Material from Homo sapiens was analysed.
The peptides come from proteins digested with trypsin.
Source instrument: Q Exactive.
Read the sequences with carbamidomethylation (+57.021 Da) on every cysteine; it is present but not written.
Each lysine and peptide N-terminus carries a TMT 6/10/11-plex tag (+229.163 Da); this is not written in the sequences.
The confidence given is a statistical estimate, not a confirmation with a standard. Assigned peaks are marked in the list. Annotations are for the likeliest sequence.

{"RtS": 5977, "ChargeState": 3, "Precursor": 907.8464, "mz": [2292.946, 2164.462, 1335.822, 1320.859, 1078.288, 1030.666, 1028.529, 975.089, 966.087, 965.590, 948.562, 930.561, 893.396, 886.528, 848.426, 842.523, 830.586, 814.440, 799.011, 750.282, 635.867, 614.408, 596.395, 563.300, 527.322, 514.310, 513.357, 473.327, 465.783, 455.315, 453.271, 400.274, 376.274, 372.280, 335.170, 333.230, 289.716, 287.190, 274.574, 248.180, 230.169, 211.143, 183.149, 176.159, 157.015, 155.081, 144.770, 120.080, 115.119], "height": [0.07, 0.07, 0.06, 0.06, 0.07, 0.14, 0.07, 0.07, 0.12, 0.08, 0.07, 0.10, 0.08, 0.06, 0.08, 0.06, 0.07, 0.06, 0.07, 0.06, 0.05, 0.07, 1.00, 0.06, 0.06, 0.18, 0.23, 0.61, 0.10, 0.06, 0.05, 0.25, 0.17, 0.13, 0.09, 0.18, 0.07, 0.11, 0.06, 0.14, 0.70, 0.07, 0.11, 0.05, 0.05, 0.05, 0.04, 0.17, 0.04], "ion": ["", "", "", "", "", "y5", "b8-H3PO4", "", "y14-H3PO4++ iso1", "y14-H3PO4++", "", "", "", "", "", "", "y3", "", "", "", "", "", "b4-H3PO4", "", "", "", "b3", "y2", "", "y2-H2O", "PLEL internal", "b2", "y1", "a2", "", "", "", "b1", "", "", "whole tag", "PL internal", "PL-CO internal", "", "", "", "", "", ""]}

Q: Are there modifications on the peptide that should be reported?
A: Yes, the peptide has phosphorylation on T4 and phosphorylation on S8.

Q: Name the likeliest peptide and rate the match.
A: GLLT(+79.97)PPAS(+79.97)PLELLEAKPK
Posterior probability: 0.99

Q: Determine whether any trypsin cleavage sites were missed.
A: No.

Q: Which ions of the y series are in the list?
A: y1, y2, y3 and y5.